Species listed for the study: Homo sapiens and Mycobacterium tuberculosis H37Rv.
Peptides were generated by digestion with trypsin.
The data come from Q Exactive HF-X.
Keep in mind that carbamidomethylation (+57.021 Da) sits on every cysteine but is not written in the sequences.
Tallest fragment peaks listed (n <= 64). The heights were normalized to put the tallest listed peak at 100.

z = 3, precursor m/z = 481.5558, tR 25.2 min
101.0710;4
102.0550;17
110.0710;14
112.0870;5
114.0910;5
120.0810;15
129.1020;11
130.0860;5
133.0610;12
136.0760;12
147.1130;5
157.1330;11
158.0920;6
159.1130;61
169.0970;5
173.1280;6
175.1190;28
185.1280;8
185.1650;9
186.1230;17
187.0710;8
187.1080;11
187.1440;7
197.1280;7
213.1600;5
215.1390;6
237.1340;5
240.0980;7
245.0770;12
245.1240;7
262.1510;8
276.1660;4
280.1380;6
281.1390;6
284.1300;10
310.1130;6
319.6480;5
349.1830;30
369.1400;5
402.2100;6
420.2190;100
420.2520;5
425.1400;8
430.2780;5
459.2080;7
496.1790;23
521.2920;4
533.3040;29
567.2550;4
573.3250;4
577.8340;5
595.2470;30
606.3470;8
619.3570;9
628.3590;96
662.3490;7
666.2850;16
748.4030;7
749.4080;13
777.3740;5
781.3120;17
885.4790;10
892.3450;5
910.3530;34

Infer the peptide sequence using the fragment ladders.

In neutral form, the 3+ precursor at m/z 481.5558 has a mass of 1441.646 Da.

Reading the y ions from the C-terminus, with water plus a proton (19.018) as the start:
y1 175.1190: +156.1012 = R
y2 262.1510: +87.0320 = S
y3 349.1830: +87.0320 = S
y4 420.2190: +71.0360 = A
y5 533.3040: +113.0850 = L/I
y6 662.3490: +129.0450 = E
y7 777.3740: +115.0250 = D
Mass difference, last y ion to MH+: 665.28 = a gap, left open

b series, read from the N-terminus, starting from a proton (1.007):
b? 310.1130: +309.1057 = a gap, left open
b? 425.1400: +115.0270 = D
b? 496.1790: +71.0390 = A
b? 595.2470: +99.0680 = V
b? 666.2850: +71.0380 = A
b? 781.3120: +115.0270 = D
b? 910.3530: +129.0410 = E

Together the steps give <309.1057>DAVADELASSR, with each open stretch written as its mass. Read L as L or I.

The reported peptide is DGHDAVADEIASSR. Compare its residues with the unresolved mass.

Gap 309.1057 -> DGH (309.107)
Total: 1441.643 Da calculated, 1441.646 Da from the precursor.

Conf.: 99%
Peaks accounted for: 175.12 y1+ | 262.15 y2+ | 349.18 y3+ | 420.22 y4+ | 533.30 y5+ | 662.35 y6+ | 777.37 y7+ | 310.11 b3+ | 425.14 b4+ | 496.18 b5+ | 595.25 b6+ | 666.29 b7+ | 781.31 b8+ | 910.35 b9+ | 158.09 y1-NH3+ | 245.12 y2-NH3+ | 402.21 y4-H2O+ | 892.35 b9-H2O+ | 567.26 a6+ | 157.13 int(IA-CO) | 185.13 int(IA) | 187.07 int(DA) | 245.08 int(DE) | 102.06 E immonium | 110.07 H immonium | 112.09 R-NH3 immonium